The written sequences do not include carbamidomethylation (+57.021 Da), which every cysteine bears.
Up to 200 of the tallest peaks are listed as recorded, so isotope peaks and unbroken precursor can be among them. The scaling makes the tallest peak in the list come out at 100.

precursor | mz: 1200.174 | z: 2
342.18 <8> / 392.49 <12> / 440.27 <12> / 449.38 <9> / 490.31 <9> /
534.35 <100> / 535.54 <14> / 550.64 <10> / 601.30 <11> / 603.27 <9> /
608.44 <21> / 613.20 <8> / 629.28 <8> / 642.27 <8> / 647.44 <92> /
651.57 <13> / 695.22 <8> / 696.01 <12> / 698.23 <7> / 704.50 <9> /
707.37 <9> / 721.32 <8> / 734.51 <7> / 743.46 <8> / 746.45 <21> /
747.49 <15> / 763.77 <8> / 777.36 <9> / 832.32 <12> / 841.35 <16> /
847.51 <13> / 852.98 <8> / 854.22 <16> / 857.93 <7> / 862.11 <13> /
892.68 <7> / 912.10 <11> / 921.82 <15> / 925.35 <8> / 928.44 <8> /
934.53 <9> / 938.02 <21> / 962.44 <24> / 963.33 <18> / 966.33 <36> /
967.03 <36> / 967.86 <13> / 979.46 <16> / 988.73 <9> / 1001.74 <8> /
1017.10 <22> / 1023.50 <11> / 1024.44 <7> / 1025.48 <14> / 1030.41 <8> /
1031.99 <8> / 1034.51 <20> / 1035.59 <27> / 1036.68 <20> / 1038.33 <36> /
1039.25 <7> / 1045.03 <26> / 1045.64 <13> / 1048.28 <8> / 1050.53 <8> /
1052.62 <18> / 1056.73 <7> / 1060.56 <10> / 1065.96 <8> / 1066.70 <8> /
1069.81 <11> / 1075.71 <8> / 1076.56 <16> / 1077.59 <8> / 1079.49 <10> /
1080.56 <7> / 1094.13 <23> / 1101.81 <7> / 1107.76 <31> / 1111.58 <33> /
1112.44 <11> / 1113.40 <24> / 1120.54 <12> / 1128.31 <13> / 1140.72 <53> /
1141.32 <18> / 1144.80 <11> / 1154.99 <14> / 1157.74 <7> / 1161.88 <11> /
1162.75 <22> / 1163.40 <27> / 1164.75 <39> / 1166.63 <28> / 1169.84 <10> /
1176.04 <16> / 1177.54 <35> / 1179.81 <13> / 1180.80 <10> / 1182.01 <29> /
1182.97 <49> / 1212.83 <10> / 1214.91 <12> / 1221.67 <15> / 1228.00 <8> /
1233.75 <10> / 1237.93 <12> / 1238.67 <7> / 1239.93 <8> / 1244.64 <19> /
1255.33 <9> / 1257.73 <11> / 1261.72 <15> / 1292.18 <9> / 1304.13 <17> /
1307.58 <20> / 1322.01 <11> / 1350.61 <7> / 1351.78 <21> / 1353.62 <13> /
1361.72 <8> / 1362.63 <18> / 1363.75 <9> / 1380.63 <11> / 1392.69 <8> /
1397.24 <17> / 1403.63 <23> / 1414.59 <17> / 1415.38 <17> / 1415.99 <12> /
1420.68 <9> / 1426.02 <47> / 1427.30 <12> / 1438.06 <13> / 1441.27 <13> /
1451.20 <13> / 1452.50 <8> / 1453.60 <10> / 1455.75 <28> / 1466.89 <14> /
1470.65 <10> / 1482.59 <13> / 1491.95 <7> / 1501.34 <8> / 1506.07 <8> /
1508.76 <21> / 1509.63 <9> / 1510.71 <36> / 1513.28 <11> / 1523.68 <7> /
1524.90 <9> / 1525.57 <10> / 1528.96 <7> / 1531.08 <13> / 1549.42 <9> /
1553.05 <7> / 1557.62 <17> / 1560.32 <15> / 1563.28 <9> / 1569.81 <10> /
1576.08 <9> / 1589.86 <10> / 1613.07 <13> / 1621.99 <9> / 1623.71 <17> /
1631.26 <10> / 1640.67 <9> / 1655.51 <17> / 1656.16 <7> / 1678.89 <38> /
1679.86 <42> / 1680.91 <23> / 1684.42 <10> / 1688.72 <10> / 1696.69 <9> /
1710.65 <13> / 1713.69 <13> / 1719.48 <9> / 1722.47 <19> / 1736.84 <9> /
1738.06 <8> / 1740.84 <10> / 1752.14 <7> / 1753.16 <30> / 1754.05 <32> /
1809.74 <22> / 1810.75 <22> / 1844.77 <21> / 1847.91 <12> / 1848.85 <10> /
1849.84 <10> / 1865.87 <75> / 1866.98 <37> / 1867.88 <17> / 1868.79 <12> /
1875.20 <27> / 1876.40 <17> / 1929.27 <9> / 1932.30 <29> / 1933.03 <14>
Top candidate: LVLAAGPVGLM(ox)QASLDTVLPYVR
Probability correct: 0.99
Mods: oxidation on M11 | Elemental formula: C109H183N27O31S | Monoisotopic mass: 2398.3294 Da | Intensity explained: 22% | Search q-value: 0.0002 | Organism: Ceratopteris richardii | Measured neutral mass: 2398.333 Da
Fragment annotation:
a5	440.27
y4	534.35
y4 isotope	535.54
y5-H2O	629.28
y5	647.44
b8	721.32
y6	746.45
y7	847.51
y8	962.44
y8 isotope	963.33
y18++	966.33
y9	1075.71
y10	1162.75
b12	1166.63
y11	1233.75
y12	1361.72
y13-NH3	1491.95
y13	1508.76
y13 isotope	1509.63
b16	1553.05
y14	1621.99
y15	1678.89
y15 isotope	1679.86
b19	1865.87
b19 isotope	1866.98
y17	1875.20
y17 isotope	1876.40

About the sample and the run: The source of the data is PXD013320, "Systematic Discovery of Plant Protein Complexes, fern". The specimen is from Ceratopteris richardii. Experimental condition: run type: fraction series; material: frond extract; extract: native extract, size exclusion chromatography. Protease for the digest: trypsin. Source instrument: Orbitrap Fusion. Fragment masses are of low resolution, good to about 0.5 m/z.